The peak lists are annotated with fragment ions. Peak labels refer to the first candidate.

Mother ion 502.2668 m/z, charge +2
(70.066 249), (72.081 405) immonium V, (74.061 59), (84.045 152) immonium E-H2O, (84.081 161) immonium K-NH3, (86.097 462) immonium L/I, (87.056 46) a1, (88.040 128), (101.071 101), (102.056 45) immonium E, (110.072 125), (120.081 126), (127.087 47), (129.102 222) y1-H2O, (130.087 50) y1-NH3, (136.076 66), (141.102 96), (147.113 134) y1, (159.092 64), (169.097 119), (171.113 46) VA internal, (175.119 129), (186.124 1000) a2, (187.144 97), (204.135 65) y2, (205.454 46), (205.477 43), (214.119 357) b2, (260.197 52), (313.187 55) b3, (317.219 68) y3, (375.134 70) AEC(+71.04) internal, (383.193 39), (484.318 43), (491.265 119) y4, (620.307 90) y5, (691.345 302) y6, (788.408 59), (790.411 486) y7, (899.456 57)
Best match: NVVAEC(+71.04)LGK
How sure: 99%
Runners-up: none found
Mods: propionamide on C6
Formula: C42H74N12O14S
Theoretical neutral mass: 1002.5168 Da
Bond coverage: 7 of 8

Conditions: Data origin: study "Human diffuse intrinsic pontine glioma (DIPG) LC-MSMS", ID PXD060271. The sample was sourced from Homo sapiens. The enzyme used for digestion was trypsin. Spectra from Q Exactive HF, fragmentation method HCD.